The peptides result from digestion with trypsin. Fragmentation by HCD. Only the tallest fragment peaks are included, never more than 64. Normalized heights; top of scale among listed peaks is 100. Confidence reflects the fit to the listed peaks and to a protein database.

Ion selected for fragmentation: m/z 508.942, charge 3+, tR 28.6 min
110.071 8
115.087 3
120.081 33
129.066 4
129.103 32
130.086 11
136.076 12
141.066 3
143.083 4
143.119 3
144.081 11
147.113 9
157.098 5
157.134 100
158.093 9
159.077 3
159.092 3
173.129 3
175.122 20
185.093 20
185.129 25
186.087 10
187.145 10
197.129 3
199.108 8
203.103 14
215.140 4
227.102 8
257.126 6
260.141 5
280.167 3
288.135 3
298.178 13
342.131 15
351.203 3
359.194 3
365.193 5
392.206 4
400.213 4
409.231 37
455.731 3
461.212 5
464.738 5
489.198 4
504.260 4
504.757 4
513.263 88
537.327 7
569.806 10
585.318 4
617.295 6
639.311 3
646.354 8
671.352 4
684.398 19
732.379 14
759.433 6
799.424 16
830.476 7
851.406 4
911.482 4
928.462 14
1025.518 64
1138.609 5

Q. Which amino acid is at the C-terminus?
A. It is arginine (R).

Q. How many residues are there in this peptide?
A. Its length is 13 residues.

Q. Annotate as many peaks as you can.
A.
175.12 → y1 +R
409.23 → y3 +PH
537.33 → y4 +K
684.40 → y5 +F
799.42 → y6 +D
400.21 → y6^2+
928.46 → y7 +E
464.74 → y7^2+
1025.52 → y8 +P
513.26 → y8^2+
1138.61 → y9 +L
569.81 → y9^2+
185.13 → b2 +AI
158.09 → y1-NH3
392.21 → y3-NH3
455.73 → y7-H2O^2+
504.26 → y8-H2O^2+
157.13 → a2
185.09 → int. TT-H2O
187.15 → int. IT-CO
197.13 → int. IT-H2O
199.11 → int. PE-CO
203.10 → int. TT
215.14 → int. IT
227.10 → int. PE
342.13 → int. PED
489.20 → int. PEDF
617.30 → int. PEDFK
110.07 → H immonium
120.08 → F immonium
504.76 → y8-H2O^2+ M+1

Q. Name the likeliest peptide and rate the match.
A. AITTLPEDFKPHR
Match confidence: confident
Close rivals: nothing close

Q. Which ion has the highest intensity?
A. m/z 157.134 is identified as a2, representing the first 2 residues (AI), charge 1+, minus CO.

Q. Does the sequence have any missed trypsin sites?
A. None present.